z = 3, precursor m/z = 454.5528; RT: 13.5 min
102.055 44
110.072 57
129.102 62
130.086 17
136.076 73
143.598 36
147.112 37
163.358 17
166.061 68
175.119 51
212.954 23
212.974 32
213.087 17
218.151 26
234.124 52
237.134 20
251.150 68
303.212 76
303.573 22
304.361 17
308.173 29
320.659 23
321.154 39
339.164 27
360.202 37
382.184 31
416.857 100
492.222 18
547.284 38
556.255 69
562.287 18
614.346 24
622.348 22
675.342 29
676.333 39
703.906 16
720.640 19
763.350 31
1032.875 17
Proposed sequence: IHGAGYSEEDKR - secure
Elemental formula: C57H88N18O21
Calculated mass: 1360.6371 Da
Explained intensity: 53%
Backbone bonds with an ion: 9 of 11
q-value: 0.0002
Protein's organism: Bos taurus
Residues the ladder does not order: G5-Y6, E9-D10
Peak assignments:
102.055 44 imm(E)
110.072 57 imm(H)
129.102 62 ?
130.086 17 ?
136.076 73 imm(Y)
143.598 36 y2-NH3^2+
147.112 37 ?
163.358 17 ?
166.061 68 ?
175.119 51 y1
212.954 23 ?
212.974 32 ?
213.087 17 ?
218.151 26 ?
234.124 52 ?
237.134 20 ?
251.150 68 b2
303.212 76 y2
303.573 22 ?
304.361 17 ?
308.173 29 b3
320.659 23 ?
321.154 39 ?
339.164 27 ?
360.202 37 ?
382.184 31 y6^2+
416.857 100 y11^3+
492.222 18 y8^2+
547.284 38 y4
556.255 69 y10^2+
562.287 18 ?
614.346 24 ?
622.348 22 ?
675.342 29 ?
676.333 39 y5
703.906 16 ?
720.640 19 ?
763.350 31 y6
1032.875 17 ?

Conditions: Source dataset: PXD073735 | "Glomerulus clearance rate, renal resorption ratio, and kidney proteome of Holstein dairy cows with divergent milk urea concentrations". Sample organism: Bos taurus. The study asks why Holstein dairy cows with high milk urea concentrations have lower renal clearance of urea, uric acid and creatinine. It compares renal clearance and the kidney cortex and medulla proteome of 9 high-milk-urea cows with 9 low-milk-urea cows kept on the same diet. Cleavage enzyme: trypsin. Data were collected on Q Exactive HF.